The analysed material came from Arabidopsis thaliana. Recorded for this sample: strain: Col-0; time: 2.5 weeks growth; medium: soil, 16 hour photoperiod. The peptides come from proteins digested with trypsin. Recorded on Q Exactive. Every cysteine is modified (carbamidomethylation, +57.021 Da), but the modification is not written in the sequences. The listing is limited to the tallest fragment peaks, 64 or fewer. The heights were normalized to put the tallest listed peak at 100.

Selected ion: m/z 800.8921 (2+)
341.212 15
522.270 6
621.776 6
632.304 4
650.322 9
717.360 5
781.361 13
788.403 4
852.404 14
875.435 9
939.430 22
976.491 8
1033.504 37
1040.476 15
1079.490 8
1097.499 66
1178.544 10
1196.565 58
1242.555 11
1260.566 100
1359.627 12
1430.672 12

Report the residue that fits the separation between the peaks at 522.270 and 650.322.
Here the gap is 128.052, a match for glutamine (Q) with its residue mass of 128.059.

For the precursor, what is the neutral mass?
With 1.00728 as the proton mass, (m/z − 1.00728) × 2 = 1599.770 Da.

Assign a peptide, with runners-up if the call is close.
AVAVYGTSAMQEM[Oxidation]VK
Match confidence: fairly confident

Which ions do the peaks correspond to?
341.21 is b4; 522.27 is y4; 621.78 is y11-H2O(2+); 632.30 is y5-H2O; 650.32 is y5; 717.36 is y6-CH4SO; 781.36 is y6; 788.40 is y7-CH4SO; 852.40 is y7; 875.44 is y8-CH4SO; 939.43 is y8; 1033.50 is y10-CH4SO; 1040.48 is y9; 1079.49 is y10-H2O; 1097.50 is y10; 1196.57 is y11-CH4SO; 1242.56 is y11-H2O; 1260.57 is y11; 1359.63 is y12; 1430.67 is y13

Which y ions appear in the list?
y4, y5, y6, y7, y8, y9, y10, y11, y12 and y13.